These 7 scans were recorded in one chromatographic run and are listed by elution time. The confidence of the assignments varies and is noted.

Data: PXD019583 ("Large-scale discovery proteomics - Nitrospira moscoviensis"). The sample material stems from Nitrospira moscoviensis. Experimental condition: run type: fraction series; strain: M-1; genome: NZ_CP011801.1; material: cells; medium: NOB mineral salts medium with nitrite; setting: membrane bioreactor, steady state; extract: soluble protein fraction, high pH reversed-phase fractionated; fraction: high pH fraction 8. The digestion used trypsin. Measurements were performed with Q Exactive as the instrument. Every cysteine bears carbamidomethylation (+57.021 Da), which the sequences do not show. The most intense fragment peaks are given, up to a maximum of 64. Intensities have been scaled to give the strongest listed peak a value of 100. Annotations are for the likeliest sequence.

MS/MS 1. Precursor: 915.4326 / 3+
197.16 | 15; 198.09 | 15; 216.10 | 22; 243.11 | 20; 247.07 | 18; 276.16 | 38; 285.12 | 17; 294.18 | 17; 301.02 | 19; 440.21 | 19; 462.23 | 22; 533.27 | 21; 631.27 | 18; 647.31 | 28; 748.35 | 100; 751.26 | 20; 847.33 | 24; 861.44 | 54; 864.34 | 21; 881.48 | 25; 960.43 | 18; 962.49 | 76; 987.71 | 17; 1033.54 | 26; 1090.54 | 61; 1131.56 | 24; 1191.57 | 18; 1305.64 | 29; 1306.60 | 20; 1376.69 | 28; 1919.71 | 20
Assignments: y2 +TR 276.16; y4 +GE 462.23; y5 +A 533.27; y6 +N 647.31; y7 +T 748.35; y8 +L 861.44; y9 +T 962.49; y10 +A 1033.54; y11 +G 1090.54; y14 +GGT 1305.64; y15 +A 1376.69; SQ-H2O internal 198.09; SQ internal 216.10; NQ internal 243.11
Leading candidate: M[Oxidation]DFDNQIISQSAAGGTGATLTNAGETR isolated at M+2 [85%]
Elemental formula: C111H180N34O45S
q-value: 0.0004
Order taken from the database: M1-A12, G14-T16, G24-E25, T26-R27

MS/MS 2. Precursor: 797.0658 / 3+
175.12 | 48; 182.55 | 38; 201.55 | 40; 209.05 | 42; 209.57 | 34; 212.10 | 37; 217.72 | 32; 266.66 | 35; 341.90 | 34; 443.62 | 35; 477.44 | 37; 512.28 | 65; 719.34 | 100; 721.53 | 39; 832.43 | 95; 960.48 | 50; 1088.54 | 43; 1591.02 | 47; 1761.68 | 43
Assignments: y1 +R 175.12; y7 719.34; y8 +L 832.43; y9 +Q 960.48; y10 +Q 1088.54; b5 512.28; PN internal 212.10
Leading candidate: ANVNLVSDPNYLQQLSNSGAQR isolated at M+1 [90%]
Elemental formula: C100H162N32O36
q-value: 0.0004
Order taken from the database: A1-L5, V6-L12, S16-Q21

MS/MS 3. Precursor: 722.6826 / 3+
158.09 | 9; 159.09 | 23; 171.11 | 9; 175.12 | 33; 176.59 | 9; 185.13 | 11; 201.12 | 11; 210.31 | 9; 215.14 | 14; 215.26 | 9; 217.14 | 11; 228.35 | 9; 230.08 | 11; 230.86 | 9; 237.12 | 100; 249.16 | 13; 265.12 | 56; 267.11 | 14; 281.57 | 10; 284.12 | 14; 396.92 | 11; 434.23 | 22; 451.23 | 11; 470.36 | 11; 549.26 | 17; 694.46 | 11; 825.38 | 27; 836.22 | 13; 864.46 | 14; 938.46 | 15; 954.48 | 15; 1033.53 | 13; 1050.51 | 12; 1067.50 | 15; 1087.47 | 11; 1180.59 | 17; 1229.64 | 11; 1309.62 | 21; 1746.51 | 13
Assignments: y1 +R 175.12; y4 +STA 434.23; y5 +D 549.26; y7 +FE 825.38; y8 +L 938.46; y9 +E 1067.50; y10 +L 1180.59; y11 +E 1309.62; b2 +TY 265.12; y1-NH3 158.09; a2 237.12; IA internal 185.13; HE internal 267.11
Leading candidate: TYIAAAQHELELFEDSTAR isolated at M+1 [75%]; TYIAAAQ[Deamidated]HELELFEDSTAR [25%]
A deamidated peptide is hard to tell from a heavier isotope of the unmodified one.

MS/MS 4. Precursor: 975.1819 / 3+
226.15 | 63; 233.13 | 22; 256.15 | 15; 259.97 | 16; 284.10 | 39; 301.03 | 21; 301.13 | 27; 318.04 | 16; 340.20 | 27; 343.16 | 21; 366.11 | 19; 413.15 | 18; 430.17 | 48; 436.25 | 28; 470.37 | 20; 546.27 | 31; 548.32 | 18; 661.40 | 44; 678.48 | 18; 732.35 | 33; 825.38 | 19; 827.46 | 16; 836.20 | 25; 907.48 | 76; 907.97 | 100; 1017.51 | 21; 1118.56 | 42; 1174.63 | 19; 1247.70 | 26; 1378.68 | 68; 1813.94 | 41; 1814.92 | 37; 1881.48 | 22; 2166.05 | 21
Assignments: y4 546.27; y5 +W 732.35; y8 +TAI 1017.51; y9 +T 1118.56; y11 +PY 1378.68; y16 1813.94; y16²⁺ 907.48; b2 +WN 301.13; b3 +E 430.17; b2-NH3 284.10; b3-NH3 413.15; PK internal 226.15; NEV internal 343.16; PPAGL internal 436.25; PKPPAG internal 548.32; y16²⁺ 13C 907.97
Leading candidate: WNEVLELPKPPAGLPYTTAIWHYAR isolated at M+1 [90%]
Elemental formula: C140H204N34O35
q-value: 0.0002
Order taken from the database: W1-N2, V4-K9, P10-L14, P15-Y16, T18-I20, H22-R25

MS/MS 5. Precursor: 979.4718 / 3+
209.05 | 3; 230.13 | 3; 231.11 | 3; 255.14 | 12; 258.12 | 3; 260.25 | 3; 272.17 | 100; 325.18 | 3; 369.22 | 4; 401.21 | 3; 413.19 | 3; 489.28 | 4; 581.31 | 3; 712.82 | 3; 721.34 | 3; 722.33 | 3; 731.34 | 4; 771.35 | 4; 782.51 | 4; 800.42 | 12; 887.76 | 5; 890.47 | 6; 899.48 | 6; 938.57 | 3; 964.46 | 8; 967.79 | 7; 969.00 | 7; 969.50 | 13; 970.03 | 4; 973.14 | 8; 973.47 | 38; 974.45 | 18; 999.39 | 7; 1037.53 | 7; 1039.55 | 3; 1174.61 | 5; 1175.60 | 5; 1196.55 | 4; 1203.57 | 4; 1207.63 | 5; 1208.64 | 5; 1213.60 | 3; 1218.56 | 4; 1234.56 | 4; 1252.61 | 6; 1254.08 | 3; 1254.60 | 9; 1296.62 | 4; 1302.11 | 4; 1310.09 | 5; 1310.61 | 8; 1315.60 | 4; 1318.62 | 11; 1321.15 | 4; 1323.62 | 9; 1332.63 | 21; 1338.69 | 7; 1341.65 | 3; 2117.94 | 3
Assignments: none made
Leading candidate: unknown

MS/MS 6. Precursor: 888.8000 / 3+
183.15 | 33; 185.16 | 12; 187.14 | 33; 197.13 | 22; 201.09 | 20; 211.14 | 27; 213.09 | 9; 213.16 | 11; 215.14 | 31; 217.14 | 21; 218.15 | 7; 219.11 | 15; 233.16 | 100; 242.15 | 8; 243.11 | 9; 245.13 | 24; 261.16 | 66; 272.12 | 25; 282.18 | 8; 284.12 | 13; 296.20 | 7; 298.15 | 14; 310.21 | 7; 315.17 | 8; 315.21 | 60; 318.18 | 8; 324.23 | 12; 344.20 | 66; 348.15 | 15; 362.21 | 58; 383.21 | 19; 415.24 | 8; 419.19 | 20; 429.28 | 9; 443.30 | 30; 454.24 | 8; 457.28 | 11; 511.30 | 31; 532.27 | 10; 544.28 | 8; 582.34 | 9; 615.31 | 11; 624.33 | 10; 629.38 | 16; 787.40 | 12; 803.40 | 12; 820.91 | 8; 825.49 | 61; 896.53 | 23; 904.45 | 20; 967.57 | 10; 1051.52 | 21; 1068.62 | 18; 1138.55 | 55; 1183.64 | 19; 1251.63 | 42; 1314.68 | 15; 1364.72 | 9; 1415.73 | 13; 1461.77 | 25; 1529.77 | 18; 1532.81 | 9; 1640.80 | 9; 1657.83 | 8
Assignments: y2 +AK 218.15; y4 +KP 443.30; y5 +W 629.38; y7 +PV 825.49; y8 +A 896.53; y9 +A 967.57; y10 +T 1068.62; y11 +D 1183.64; y12 +M 1314.68; y13 +T 1415.73; y14 +N 1529.77; y15 +Q 1657.83; b2 +FL 261.16; b3 +T 362.21; y15-NH3 1640.80; y15-NH3²⁺ 820.91; b3-H2O 344.20; a2 233.16; LT-CO internal 187.14; PV internal 197.13; AE internal 201.09; LT internal 215.14; FA internal 219.11; IQ internal 242.15; QN internal 243.11; AEA internal 272.12; FAE internal 348.15; PVW internal 383.21; FAEA internal 419.19; APVW internal 454.24; PVWK internal 511.30
Leading candidate: FLTLFAEAIQNTMDTAAPVWKPAK isolated at M+1 [99%]
Elemental formula: C124H191N29O34S
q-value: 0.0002
Order taken from the database: F1-L2, L4-I9, P18-V19, K21-P22, A23-K24

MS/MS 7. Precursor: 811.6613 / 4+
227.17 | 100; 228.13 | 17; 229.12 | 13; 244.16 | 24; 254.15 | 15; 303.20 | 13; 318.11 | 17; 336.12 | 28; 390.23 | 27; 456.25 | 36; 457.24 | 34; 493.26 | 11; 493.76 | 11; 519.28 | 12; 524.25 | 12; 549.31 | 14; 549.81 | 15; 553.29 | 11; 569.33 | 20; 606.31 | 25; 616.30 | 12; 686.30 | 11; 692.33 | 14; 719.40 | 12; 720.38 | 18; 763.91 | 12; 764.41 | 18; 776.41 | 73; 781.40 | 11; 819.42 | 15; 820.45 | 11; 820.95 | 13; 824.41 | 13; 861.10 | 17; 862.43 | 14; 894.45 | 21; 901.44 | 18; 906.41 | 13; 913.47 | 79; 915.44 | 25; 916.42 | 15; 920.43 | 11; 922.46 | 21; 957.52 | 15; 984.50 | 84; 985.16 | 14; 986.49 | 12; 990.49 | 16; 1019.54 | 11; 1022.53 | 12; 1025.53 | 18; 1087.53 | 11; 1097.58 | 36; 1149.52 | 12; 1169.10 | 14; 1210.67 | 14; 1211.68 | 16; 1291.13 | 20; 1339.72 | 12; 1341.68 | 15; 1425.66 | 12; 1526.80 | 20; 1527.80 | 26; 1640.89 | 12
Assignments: y3 +VGK 303.20; y4 +S 390.23; y5 +E 519.28; y6 +S 606.31; y7 +L 719.40; y8 +G 776.41; y9 +H 913.47; y9²⁺ 457.24; y10 +A 984.50; y11 +I 1097.58; y12 +L 1210.67; y15²⁺ +TGA 720.38; y16 +S 1526.80; y16²⁺ 763.91; y17²⁺ +I 820.45; y20²⁺ +HCI 1025.53; y23²⁺ +GMV 1169.10; y25²⁺ +DE 1291.13; y25³⁺ 861.10; b2 +II 227.17; EGM internal 318.11; STM[Oxidation] internal 336.12; y16²⁺ 13C 764.41; y17²⁺ 13C 820.95; y12 13C 1211.68; y16 13C 1527.80
Leading candidate: IISTM[Oxidation]VDEGMVHCIISTGALIAHGLSESVGK isolated at M+2 [95%]
Elemental formula: C138H233N37O46S3
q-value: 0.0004
Order taken from the database: S3-V6, D7-E8, G9-V11, H12-I14, T17-A19, V29-K31